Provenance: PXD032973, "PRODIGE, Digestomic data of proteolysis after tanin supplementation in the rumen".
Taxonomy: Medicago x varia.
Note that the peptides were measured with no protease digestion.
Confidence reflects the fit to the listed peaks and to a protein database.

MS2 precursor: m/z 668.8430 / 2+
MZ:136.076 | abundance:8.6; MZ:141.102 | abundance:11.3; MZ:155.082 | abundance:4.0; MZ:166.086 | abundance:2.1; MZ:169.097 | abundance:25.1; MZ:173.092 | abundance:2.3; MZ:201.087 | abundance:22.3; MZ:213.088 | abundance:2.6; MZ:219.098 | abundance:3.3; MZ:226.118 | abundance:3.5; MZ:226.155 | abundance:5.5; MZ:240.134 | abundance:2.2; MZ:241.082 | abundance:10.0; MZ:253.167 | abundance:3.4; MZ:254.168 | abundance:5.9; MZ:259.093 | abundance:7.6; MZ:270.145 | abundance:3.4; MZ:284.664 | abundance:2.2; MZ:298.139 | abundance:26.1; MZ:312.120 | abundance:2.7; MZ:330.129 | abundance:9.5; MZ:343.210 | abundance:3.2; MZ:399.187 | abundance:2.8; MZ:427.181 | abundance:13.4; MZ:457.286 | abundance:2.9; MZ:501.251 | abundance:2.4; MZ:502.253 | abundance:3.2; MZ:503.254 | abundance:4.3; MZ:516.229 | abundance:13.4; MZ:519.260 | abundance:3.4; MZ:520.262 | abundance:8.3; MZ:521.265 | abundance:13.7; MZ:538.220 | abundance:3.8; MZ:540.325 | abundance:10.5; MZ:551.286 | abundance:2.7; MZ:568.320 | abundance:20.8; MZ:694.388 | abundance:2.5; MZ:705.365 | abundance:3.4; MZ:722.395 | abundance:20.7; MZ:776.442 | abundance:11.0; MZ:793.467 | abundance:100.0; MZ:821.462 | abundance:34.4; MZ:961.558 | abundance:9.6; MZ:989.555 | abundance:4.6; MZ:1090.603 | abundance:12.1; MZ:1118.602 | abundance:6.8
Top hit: RVSPQPGVPAEEA, 0.99
Calculated monoisotopic mass: 1335.6783 Da
Backbone bonds with an ion: 6 of 12
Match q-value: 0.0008
Explained peaks:
m/z 201.087: y(2)-H2O
m/z 219.098: y(2)
m/z 298.139: PAE internal
m/z 330.129: y(3)-H2O
m/z 343.210: b(3)
m/z 427.181: PAEE internal
m/z 516.229: y(5)
m/z 540.325: a(5)
m/z 551.286: PGVPAE internal
m/z 568.320: b(5)
m/z 705.365: b(7)-NH3
m/z 722.395: b(7)
m/z 793.467: a(8)
m/z 821.462: b(8)
m/z 961.558: a(10)
m/z 989.555: b(10)
m/z 1090.603: a(11)
m/z 1118.602: b(11)